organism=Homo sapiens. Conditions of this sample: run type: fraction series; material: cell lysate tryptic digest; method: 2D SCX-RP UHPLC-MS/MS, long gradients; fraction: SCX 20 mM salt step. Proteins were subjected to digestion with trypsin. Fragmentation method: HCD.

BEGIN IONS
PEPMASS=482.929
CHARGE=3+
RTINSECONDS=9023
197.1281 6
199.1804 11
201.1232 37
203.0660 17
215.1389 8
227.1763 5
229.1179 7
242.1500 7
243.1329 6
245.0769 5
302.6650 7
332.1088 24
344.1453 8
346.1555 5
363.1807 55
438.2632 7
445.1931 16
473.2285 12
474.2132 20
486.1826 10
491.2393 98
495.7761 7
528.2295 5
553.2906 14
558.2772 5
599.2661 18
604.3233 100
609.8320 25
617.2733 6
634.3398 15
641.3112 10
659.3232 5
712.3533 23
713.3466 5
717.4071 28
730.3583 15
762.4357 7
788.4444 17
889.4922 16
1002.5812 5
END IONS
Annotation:
y5: 604.32
y4: 491.24
y3: 363.18
y6: 717.41
b3: 332.11
b7-H2O: 712.35
y4-NH3: 474.21
b2: 203.07
y7: 788.44
y8: 889.49
b4: 445.19
b7: 730.36
y4-H2O: 473.23
IL-CO internal: 199.18
b6-H2O: 641.31
LT internal: 215.14
IQ internal: 242.15
y5++: 302.67
LT-H2O internal: 197.13
EI internal: 243.13
IL internal: 227.18
b6: 659.32
b5: 558.28
y3-NH3: 346.16
N(deam)E internal: 245.08
y9: 1002.58
Best hit: SN(deam)EILTAIIQGMR 0.99
Chemical formula: C61H107N17O21S
Explained intensity: 75%
Protein: Importin subunit beta-1 (KPNB1, Q14974)
Position in protein: 170-182
Taxon: Homo sapiens
Neutral mass: 1445.765 Da